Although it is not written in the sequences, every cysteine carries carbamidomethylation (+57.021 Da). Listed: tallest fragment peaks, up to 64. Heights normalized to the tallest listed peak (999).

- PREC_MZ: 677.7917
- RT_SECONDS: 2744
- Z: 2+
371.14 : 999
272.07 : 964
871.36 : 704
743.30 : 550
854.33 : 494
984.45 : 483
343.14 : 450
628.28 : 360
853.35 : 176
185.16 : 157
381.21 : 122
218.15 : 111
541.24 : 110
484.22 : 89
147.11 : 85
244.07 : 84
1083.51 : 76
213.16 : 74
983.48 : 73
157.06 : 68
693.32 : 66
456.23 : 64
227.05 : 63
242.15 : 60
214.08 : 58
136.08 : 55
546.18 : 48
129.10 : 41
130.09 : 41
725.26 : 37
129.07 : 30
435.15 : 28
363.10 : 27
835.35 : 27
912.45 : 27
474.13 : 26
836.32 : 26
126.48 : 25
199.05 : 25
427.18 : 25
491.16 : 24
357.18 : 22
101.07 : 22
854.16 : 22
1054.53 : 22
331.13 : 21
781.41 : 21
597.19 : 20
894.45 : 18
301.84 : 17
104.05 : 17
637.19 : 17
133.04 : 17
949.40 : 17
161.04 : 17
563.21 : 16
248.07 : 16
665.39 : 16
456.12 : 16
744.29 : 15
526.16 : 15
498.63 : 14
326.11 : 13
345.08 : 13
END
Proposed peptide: CQ[Ammonia-loss]VIQDSCYAK
Certainty: probable, 90%
PTMs: ammonia loss on Q2
Calculated mass: 1353.5693 Da
Mass error: -0.4 ppm
Bond coverage: 9 of 10
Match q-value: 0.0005
From protein: lytic cellulose monooxygenase (C4-dehydrogenating) (SMACR_01808, A0A8S9A2X0)
Residues: 333-343
Residues the ladder does not order: C1-Q2
Annotation: 147.11 = y1; 218.15 = y2; 381.21 = y3; 541.24 = y4; 628.28 = y5; 743.30 = y6; 871.36 = y7; 984.45 = y8; 1083.51 = y9; 272.07 = b2; 371.14 = b3; 484.22 = b4; 129.10 = y1-H2O; 130.09 = y1-NH3; 853.35 = y7-H2O; 854.33 = y7-NH3; 427.18 = y7-H2O 2+; 133.04 = a1; 244.07 = a2; 343.14 = a3; 456.23 = a4; 185.16 = internal VI-CO; 213.16 = internal VI; 242.15 = internal IQ; 248.07 = internal SC; 345.08 = internal DSC-H2O; 357.18 = internal IQD; 363.10 = internal DSC; 491.16 = internal QDSC; 526.16 = internal DSCY; 101.07 = imm. Q; 136.08 = imm. Y

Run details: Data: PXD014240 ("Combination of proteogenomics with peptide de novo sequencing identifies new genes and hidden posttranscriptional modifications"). The sample was sourced from Sordaria macrospora. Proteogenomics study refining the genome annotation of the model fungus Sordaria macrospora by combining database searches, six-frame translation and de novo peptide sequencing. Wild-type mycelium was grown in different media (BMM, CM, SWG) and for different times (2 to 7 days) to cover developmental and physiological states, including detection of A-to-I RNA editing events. Sample conditions: strain: R19027 (wild type); genotype: wild type; genome: PRJNA391581; material: mycelium; time: 7 days; medium: BMM liquid medium; method: trypsin digestion, pH 8. Digest: trypsin.